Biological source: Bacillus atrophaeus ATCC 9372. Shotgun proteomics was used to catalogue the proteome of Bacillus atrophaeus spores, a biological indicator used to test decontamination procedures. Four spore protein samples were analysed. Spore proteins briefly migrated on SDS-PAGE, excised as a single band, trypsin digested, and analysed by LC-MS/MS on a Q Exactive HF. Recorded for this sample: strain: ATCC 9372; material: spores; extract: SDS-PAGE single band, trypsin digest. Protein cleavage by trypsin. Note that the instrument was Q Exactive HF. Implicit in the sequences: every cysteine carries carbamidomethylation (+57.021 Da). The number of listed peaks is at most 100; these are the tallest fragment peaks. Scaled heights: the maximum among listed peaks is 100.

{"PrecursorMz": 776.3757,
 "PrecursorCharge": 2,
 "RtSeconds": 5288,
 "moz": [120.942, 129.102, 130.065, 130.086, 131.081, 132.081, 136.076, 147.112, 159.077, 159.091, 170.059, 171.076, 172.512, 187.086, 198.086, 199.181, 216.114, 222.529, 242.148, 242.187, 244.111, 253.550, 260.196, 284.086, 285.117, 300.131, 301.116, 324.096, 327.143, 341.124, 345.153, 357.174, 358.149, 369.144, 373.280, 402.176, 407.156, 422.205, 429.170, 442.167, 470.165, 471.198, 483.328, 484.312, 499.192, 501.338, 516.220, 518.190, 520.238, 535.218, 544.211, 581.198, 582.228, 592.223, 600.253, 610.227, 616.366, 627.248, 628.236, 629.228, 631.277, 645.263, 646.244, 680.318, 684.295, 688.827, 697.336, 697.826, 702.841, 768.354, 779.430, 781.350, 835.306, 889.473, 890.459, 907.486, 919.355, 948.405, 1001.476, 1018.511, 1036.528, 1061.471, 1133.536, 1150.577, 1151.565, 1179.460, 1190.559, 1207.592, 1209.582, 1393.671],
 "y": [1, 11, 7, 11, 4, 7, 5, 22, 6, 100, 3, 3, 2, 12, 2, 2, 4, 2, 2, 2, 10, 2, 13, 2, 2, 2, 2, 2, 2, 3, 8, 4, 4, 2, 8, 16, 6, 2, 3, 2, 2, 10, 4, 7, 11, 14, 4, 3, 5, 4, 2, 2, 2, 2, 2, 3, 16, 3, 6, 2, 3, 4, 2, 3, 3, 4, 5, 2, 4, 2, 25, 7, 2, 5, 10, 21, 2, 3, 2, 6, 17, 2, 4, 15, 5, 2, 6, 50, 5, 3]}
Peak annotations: 147.112 (y1); 260.196 (y2); 373.280 (y3); 501.338 (y4); 616.366 (y5); 779.430 (y6); 907.486 (y7); 1036.528 (y8); 1150.577 (y9); 1207.592 (y10); 1393.671 (y11); 697.336 (y11 2+); 159.077 (b2); 345.153 (b3); 402.176 (b4); 516.220 (b5); 645.263 (b6); 1179.460 (b10); 129.102 (y1-H2O); 130.086 (y1-NH3); 242.187 (y2-H2O); 483.328 (y4-H2O); 484.312 (y4-NH3); 889.473 (y7-H2O); 890.459 (y7-NH3); 1018.511 (y8-H2O); 1133.536 (y9-NH3); 1190.559 (y10-NH3); 688.827 (y11-NH3 2+); 327.143 (b3-H2O); 499.192 (b5-NH3); 627.248 (b6-H2O); 628.236 (b6-NH3); 919.355 (b8-NH3); 131.081 (a2); 242.148 (int QL); 301.116 (int GNE); 357.174 (int DQL); 358.149 (int WGN); 407.156 (int QYD); 429.170 (int GNEQ); 520.238 (int YDQL); 136.076 (Imm-Y); 159.091 (Imm-W)
Rank 1: TGWGNEQYDQLIK (firm)
Modified residues: none; Theoretical neutral mass: 1550.7365 Da; Bond coverage: 11 of 12; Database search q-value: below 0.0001; Protein: Dipeptide ABC transporter (Dipeptide-binding lipoprotein) (BATR1942_04165, A0ABM5LVM4); Species: Bacillus atrophaeus; Neutral mass: 1550.737 Da; Order not fixed by the main ion series: T1-G2